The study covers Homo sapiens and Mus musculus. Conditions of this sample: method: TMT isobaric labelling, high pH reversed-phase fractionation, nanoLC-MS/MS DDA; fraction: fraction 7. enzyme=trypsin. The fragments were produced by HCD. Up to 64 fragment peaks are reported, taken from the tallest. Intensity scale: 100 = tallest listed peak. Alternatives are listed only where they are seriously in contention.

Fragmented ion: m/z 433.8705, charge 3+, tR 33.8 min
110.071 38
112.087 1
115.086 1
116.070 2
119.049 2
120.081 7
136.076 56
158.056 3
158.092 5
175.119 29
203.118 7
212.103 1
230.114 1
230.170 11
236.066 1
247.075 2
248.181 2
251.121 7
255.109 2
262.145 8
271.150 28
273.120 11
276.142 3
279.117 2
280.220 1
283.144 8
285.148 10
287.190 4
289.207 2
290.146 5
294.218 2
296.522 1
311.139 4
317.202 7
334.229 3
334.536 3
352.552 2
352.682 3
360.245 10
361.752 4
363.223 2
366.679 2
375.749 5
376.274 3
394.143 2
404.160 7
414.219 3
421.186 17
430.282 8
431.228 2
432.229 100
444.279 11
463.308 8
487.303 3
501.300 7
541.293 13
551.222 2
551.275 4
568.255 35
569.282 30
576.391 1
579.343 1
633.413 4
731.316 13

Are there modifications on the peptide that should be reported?
Yes, this peptide carries a TMT 6/10/11-plex tag on the N-terminus.

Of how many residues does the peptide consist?
Peptide length = 8 residues.

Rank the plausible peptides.
1. [TMT6plex]-SDHYFMDR (prob. 99%)

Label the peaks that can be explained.
| m/z | ion |
|---|---|
| 110.071 | H immonium |
| 112.087 | R-NH3 immonium |
| 120.081 | F immonium |
| 136.076 | Y immonium |
| 158.092 | y(1)-NH3 |
| 175.119 | y(1) |
| 230.170 | whole tag |
| 247.075 | int. MD |
| 251.121 | int. FM-CO |
| 273.120 | y(2)-NH3 |
| 276.142 | b(3)-H2O^2+ |
| 279.117 | int. FM |
| 283.144 | int. YF-CO |
| 285.148 | b(3)^2+ |
| 289.207 | a(1) |
| 290.146 | y(2) |
| 311.139 | int. YF |
| 317.202 | b(1) |
| 366.679 | b(4)^2+ |
| 394.143 | int. FMD |
| 404.160 | y(3)-NH3 |
| 414.219 | b(2)-H2O |
| 421.186 | y(3) |
| 432.229 | b(2) |
| 541.293 | a(3) |
| 551.222 | y(4)-NH3 |
| 551.275 | b(3)-H2O |
| 568.255 | y(4) |
| 569.282 | b(3) |
| 731.316 | y(5) |

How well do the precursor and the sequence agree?
Theoretical m/z 433.8712; mass error -1.5 ppm.

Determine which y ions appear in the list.
y1, y2, y3, y4 and y5.